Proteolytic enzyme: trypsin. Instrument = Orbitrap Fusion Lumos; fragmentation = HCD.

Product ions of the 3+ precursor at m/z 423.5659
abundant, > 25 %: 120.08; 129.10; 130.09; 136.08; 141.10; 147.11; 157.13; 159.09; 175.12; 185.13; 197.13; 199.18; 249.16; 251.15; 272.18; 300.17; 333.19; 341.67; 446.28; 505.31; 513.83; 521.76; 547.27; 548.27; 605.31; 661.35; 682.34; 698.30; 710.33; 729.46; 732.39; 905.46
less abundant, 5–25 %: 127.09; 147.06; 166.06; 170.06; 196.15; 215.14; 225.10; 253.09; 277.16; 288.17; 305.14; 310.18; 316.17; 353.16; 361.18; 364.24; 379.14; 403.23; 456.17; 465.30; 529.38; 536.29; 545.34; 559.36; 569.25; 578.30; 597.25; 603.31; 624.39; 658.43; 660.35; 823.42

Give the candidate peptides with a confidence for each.
LIHDGC[+71.0371]LLWK - very likely, 90%

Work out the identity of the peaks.
333.19 y2, 147.11 y1, 159.09 W immonium, 446.28 y3, 710.33 b6, 521.76 y8++, 129.10 y1-H2O, 130.09 y1-NH3, 682.34 a6, 199.18 a2, 905.46 y7, 559.36 y4, 316.17 y2-NH3, 536.29 b5, 364.24 b3, 823.42 b7, 578.30 y9++

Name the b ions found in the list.
b3, b5, b6 and b7.